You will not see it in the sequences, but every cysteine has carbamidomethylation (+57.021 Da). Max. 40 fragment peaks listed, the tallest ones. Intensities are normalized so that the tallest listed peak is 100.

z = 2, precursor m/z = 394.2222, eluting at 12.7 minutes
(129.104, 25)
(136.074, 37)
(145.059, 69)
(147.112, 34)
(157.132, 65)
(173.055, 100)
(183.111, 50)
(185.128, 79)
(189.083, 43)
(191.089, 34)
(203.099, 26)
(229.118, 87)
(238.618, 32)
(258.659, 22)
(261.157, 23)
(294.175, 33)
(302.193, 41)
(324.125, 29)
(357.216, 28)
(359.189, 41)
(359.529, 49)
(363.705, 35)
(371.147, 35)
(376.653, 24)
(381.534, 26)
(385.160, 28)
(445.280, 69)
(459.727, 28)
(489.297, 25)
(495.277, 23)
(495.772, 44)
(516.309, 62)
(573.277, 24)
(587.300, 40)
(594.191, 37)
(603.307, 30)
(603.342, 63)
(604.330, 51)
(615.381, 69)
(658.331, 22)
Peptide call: [+43.0058]-EVAAQVK, strong, 90%
Modifications: carbamylation on the N-terminus | Precursor error: +8.0 ppm | Share of listed intensity explained: 27% | Backbone bonds with an ion: 4 of 6 | Taxon: Homo sapiens | Order taken from the database: A4-V6
Fragment assignments: y(1) = 147.112; y(4) = 445.280; y(5) = 516.309; y(5)^2+ = 258.659; y(6) = 615.381; b(1) = 173.055; y(3)-NH3 = 357.216; a(1) = 145.059

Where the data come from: Sample species: Homo sapiens. The enzyme used for digestion was trypsin. MS/MS acquired on 6550 iFunnel Q-TOF LC/MS.